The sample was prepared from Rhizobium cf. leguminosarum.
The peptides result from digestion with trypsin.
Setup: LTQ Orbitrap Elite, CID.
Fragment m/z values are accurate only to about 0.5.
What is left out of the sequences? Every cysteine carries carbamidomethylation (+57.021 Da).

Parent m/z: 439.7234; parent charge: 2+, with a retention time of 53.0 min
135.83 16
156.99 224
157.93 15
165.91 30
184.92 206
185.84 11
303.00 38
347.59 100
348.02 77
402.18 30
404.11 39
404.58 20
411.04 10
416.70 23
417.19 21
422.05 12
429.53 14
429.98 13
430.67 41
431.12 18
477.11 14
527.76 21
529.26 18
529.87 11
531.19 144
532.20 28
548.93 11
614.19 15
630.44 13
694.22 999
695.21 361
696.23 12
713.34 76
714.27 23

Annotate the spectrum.
y1 165.91
y3 402.18
y4 531.19
y5 694.22
y5²⁺ 347.59
y6²⁺ 404.11
b2 184.92
b3 348.02
b6 713.34
a2 156.99
prec-H2O²⁺ 430.67
y4 M+1 532.20
y5 M+1 695.21
b6 M+1 714.27

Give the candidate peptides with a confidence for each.
1. ALYEHVF (0.99)

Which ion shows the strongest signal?
m/z 694.22 is assigned as y5, that is, the last 5 residues (YEHVF), charge 1+.

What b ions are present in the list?
b2, b3 and b6.

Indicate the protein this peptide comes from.
Small ribosomal subunit protein bS6 (rpsF, B5ZWC9, Rhizobium leguminosarum), residues 2 to 8; it is shared, with other genes numbering 1.

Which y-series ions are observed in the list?
y1, y3, y4, y5 and y6.